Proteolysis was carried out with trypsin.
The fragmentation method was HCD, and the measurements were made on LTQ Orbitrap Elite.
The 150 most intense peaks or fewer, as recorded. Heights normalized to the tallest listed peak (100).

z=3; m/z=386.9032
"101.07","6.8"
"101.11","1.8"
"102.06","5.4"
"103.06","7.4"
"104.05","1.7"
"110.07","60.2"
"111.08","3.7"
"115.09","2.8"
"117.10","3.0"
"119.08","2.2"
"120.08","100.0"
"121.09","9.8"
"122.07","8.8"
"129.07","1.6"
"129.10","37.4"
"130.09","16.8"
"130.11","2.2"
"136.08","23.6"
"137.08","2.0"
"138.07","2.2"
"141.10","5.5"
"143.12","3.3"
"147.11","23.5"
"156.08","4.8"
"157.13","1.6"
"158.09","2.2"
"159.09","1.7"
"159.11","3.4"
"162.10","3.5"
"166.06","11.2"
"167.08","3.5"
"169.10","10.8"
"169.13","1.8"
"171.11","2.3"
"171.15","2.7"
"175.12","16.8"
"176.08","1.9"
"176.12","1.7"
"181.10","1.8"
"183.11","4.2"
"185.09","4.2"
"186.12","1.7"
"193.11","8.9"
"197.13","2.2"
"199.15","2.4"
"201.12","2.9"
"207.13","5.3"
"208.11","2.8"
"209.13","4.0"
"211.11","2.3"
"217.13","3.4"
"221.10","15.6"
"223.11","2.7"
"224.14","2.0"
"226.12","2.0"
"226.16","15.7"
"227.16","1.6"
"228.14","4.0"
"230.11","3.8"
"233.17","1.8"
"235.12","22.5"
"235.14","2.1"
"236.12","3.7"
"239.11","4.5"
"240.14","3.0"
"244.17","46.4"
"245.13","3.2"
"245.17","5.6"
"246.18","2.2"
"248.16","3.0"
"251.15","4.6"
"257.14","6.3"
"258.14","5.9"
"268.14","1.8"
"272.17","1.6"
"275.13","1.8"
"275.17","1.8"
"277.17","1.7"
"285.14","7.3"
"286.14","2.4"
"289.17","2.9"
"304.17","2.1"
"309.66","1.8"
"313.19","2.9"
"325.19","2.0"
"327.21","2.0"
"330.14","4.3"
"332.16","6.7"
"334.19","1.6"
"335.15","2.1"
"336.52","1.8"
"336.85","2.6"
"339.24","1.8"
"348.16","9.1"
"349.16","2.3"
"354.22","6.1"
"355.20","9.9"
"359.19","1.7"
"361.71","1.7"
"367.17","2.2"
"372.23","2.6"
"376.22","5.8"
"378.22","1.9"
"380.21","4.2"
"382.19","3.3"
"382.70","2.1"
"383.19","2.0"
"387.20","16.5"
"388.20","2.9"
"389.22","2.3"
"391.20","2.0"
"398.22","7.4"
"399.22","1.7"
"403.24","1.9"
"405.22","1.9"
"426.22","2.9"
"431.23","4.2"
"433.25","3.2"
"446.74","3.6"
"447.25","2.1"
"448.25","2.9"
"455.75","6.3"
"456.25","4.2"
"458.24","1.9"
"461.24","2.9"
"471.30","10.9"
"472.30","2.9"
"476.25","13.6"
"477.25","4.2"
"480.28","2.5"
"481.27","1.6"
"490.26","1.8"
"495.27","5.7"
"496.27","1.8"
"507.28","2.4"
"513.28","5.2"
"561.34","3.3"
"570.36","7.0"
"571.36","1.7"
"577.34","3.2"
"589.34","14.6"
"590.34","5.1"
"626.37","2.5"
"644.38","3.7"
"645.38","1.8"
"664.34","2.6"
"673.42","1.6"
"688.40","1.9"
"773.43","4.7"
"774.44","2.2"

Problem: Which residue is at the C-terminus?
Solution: Lysine, symbol K.

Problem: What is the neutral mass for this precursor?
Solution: 1157.688 Da, i.e. (m/z − 1.00728) × 3.

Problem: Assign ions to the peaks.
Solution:
* 101.07 = Imm-Q
* 101.11 = a1
* 129.10 = y1-H2O
* 130.09 = y1-NH3
* 130.11 = y1-H2O iso1
* 136.08 = Imm-Y
* 137.08 = Imm-Y iso1
* 147.11 = y1
* 209.13 = b2-NH3
* 226.16 = b2
* 227.16 = b2 iso1
* 230.11 = b4-NH3++
* 244.17 = y2
* 245.17 = y2 iso1
* 313.19 = b3
* 330.14 = internal-PSY-H2O
* 348.16 = internal-PSY
* 349.16 = internal-PSY iso1
* 354.22 = y3-H2O
* 355.20 = y3-NH3
* 372.23 = y3
* 448.25 = a4
* 458.24 = b4-H2O
* 461.24 = internal-PSYL
* 471.30 = y4
* 472.30 = y4 iso1
* 476.25 = b4
* 477.25 = b4 iso1
* 561.34 = a5
* 570.36 = y5
* 589.34 = b5
* 590.34 = b5 iso1
* 688.40 = b6

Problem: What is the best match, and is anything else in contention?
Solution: KPSYLVVQPK
Estimated confidence: high, 99%
Lower-ranked matches: -
Another precursor seems to contribute: FPHFIHTQK, 3+, precursor 385.54. Ions: b2 245.13, y2 275.17, y3 376.22, b3 382.19, y4 513.28, y5 626.37, y6 773.43